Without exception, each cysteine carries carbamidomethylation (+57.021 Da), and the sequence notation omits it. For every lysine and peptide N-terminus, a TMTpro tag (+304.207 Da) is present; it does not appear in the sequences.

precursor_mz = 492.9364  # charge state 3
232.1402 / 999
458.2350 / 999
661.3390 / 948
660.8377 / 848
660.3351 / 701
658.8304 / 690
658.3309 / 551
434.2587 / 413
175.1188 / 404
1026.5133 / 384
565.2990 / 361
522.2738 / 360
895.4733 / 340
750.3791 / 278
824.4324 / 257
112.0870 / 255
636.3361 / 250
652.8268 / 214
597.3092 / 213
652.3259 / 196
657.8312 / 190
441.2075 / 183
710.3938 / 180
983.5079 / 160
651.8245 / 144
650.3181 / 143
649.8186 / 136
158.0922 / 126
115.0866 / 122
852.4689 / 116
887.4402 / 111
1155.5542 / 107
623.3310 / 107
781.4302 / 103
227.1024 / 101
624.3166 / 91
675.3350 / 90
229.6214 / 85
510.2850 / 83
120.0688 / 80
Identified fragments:
R-NH3 immonium: 112.0870
y1-NH3: 158.0922
y1: 175.1188
internal PE: 227.1024
y4^2+: 229.6214
y2: 232.1402
b1: 434.2587
y4-NH3: 441.2075
y4: 458.2350
b6^2+: 510.2850
y9^2+: 522.2738
b2: 565.2990
y5-NH3: 597.3092
b8^2+: 623.3310
b3: 636.3361
y6-NH3: 710.3938
b4: 750.3791
y7-NH3: 824.4324
y8-NH3: 895.4733
y9-NH3: 1026.5133
Shortlist:
1) EMANLRPEGR	0.99
Modifications: only the fixed ones; Monoisotopic mass: 1475.7839 Da; Precursor mass error: +2.3 ppm; Share of listed intensity explained: 53%; Cleavages seen: 7 of 9; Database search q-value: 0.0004; Protein match: Rab3 GTPase-activating protein catalytic subunit (RAB3GAP1, Q15042); Protein positions: 610-619; Stretches of unproven order: L5-R6, P7-E8

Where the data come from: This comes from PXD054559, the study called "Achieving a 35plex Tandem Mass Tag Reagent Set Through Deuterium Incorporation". The analysed material came from Homo sapiens. Sample details: material: cells. Digestion of the proteins employed trypsin. The data were collected using HCD fragmentation.